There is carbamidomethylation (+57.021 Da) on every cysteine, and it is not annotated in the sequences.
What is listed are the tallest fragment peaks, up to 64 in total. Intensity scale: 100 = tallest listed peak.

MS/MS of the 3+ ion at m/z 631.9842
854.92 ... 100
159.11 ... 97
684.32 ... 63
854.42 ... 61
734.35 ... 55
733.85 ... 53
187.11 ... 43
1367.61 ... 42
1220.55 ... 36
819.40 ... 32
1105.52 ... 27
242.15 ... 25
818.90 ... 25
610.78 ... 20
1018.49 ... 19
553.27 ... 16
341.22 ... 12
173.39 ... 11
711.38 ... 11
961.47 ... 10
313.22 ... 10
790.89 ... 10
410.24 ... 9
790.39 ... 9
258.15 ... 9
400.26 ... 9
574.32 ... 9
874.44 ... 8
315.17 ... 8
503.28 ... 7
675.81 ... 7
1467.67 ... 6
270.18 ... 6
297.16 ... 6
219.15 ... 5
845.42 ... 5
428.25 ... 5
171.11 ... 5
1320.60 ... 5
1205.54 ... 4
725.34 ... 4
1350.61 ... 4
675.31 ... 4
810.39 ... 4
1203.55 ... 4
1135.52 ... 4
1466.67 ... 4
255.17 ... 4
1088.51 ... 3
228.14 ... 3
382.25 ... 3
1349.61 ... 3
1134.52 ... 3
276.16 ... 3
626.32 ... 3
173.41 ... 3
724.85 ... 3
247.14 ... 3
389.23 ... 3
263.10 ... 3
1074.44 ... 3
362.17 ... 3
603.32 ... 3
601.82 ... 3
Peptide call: SVAGLVFDSGSYHANLEK
Estimated probability: 99%
Modified residues: none
Formula: C84H128N22O28
Precursor error: +2.1 ppm
Share of listed intensity explained: 92%
Bond coverage: 14 of 17
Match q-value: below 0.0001
Organism: Ferrimicrobium acidiphilum
Neutral mass: 1892.931 Da
Order not fixed by the main ion series: S1-V2, N15-L16, E17-K18
Assigned peaks: 276.16 (y2), 503.28 (y4), 574.32 (y5), 711.38 (y6), 874.44 (y7), 961.47 (y8), 1018.49 (y9), 1105.52 (y10), 553.27 (y10++), 1220.55 (y11), 610.78 (y11++), 1367.61 (y12), 684.32 (y12++), 1466.67 (y13), 733.85 (y13++), 790.39 (y14++), 818.90 (y15++), 854.42 (y16++), 187.11 (b2), 258.15 (b3), 315.17 (b4), 428.25 (b5), 1088.51 (y10-NH3), 1349.61 (y12-H2O), 675.31 (y12-H2O++), 725.34 (y13-NH3++), 810.39 (y15-NH3++), 845.42 (y16-H2O++), 297.16 (b4-H2O), 410.24 (b5-H2O), 159.11 (a2), 400.26 (a5), 171.11 (internal VA), 219.15 (internal VF-CO), 228.14 (internal NL), 242.15 (internal AGL), 247.14 (internal VF), 263.10 (internal FD), 270.18 (internal GLV), 341.22 (internal VAGL), 362.17 (internal VFD), 734.35 (y13++ M+1), 790.89 (y14++ M+1), 819.40 (y15++ M+1), 854.92 (y16++ M+1), 1350.61 (y12-H2O M+1), 1467.67 (y13 M+1)

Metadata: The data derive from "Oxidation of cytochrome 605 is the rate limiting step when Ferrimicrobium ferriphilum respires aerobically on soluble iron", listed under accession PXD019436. The biological material was derived from Ferrimicrobium acidiphilum DSM 19497. Sample details: run type: fraction series; strain: DSM 19497; material: cells; fraction: basic reverse phase fraction 11. Proteolytic enzyme: trypsin. Precursors were fragmented using HCD; instrument: Orbitrap Fusion.